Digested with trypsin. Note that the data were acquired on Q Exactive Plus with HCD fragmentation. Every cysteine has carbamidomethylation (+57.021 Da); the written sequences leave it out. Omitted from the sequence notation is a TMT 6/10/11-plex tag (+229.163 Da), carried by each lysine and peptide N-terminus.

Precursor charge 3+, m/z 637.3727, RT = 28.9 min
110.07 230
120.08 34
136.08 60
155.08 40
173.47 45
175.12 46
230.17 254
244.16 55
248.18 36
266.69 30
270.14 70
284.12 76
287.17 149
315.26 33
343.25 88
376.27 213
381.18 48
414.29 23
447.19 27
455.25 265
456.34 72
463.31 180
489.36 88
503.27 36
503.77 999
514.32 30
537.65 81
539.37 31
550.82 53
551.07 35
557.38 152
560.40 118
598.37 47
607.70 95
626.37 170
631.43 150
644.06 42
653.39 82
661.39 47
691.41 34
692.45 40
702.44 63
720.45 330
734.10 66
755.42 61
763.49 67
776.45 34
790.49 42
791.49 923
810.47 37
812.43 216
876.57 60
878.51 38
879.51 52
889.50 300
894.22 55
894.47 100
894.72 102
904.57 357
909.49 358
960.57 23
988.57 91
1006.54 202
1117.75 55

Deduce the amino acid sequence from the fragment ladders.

The neutral mass is 1909.096 Da for the 3+ precursor at m/z 637.3727.

Stepping through the y ions from the C-terminus, beginning from water plus a proton (19.018):
y1 376.27: +357.25 = K(+229.16)
y2 463.31: +87.04 = S
y3 626.37: +163.06 = Y
y4 755.42: +129.05 = E
y5 812.43: +57.01 = G
y6 909.49: +97.06 = P
y7 1006.54: +97.05 = P
The whole peptide (MH+) lies 903.56 above the last y ion, matching a gap, not read here

b-ion series, N-terminus onward, starting at 1.007 (a proton):
b1 343.25: +342.24 = L/I with the terminal +229.16
b2 456.34: +113.09 = L/I
b3 557.38: +101.04 = T
b4 720.45: +163.07 = Y
b5 791.49: +71.04 = A
b6 904.57: +113.08 = L/I

Peptide: LLTYAIPPGEYSK | calculated mass: 1909.097 Da. The mass differences alone cannot distinguish L from I.

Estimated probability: 99%
Ions assigned: Imm-Y 136.08 | int PG 155.08 | tag ion 230.17 | int PGE 284.12 | a1 315.26 | b1 343.25 | y1 376.27 | int PPGE 381.18 | int PGEY 447.19 | y6^2+ 455.25 | b2 456.34 | y2 463.31 | y7^2+ 503.77 | b3-H2O 539.37 | b3 557.38 | y3 626.37 | a4 692.45 | b4-H2O 702.44 | b4 720.45 | y4 755.42 | a5 763.49 | b5 791.49 | y5 812.43 | a6 876.57 | b6 904.57 | y6 909.49 | y7 1006.54